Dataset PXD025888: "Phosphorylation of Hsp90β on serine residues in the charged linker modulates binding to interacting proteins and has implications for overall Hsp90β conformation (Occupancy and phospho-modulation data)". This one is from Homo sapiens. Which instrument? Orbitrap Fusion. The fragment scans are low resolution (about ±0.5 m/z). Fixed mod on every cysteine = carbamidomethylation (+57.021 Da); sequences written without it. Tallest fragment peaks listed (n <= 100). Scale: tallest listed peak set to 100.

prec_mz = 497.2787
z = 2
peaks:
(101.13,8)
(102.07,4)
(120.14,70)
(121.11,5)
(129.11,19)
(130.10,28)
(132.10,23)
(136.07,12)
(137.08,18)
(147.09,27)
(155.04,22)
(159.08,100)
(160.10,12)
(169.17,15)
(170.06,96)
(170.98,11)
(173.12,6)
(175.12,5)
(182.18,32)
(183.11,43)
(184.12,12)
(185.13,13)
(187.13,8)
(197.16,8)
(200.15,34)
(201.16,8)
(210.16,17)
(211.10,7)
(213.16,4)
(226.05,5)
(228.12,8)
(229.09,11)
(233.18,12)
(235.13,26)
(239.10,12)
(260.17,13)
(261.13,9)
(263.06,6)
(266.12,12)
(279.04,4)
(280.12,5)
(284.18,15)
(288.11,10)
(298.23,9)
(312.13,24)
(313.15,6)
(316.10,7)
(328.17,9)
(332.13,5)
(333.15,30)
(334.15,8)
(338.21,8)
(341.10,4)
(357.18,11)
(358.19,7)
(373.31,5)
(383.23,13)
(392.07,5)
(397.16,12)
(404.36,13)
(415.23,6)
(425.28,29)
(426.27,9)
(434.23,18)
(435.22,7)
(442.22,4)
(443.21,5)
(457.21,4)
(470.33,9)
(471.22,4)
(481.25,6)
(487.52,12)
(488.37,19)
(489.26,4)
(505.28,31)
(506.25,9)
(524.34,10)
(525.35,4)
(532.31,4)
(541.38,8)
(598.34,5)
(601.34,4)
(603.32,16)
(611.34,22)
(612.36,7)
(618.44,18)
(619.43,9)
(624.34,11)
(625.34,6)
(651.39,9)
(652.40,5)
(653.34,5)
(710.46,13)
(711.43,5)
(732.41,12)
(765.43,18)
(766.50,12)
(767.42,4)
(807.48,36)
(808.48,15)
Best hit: not identified